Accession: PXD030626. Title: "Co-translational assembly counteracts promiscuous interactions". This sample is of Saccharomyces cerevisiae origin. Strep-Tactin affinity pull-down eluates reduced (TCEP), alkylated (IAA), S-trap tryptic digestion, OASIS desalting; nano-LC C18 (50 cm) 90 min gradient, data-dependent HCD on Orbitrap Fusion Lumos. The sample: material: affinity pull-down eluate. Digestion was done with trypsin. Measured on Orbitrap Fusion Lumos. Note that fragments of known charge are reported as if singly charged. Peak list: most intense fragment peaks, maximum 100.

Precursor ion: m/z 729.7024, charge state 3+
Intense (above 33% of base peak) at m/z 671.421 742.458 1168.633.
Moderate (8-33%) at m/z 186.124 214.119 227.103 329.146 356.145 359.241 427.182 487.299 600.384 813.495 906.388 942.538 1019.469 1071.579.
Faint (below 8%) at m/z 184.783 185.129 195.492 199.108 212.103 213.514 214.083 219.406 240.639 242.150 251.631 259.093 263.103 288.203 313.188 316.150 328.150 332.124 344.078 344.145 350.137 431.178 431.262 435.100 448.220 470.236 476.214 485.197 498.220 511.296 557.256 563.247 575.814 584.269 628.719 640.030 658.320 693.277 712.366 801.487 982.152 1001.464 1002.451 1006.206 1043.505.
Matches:
- NVDFSIDDIPEEAAALQAIR, probability 99%
Chemical formula: C95H151N25O34; Cleavages seen: 15 of 19; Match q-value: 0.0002; Protein match: Protein SGM1 (SGM1, P47166); Protein's organism: Saccharomyces cerevisiae
Interpreted peaks: AL internal 185.129; a2 186.124; PE-CO internal 199.108; b2 214.119; PE internal 227.103; LQ internal 242.150; EE internal 259.093; DF internal 263.103; y2 288.203; ALQ internal 313.188; SID internal 316.150; b3 329.146; DFS-H2O internal 332.124; IDD internal 344.145; DFS internal 350.137; PEE internal 356.145; y3 359.241; PEEA internal 427.182; SIDD internal 431.178; a4 448.220; b4 476.214; y4 487.299; PEEAA internal 498.220; b5 563.247; y11-H2O 2+ 575.814; y5 600.384; b6-H2O 658.320; y6 671.421; y7 742.458; y8 813.495; b8 906.388; y9 942.538; b9-H2O 1001.464; b9-NH3 1002.451; b9 1019.469; y10 1071.579; y11 1168.633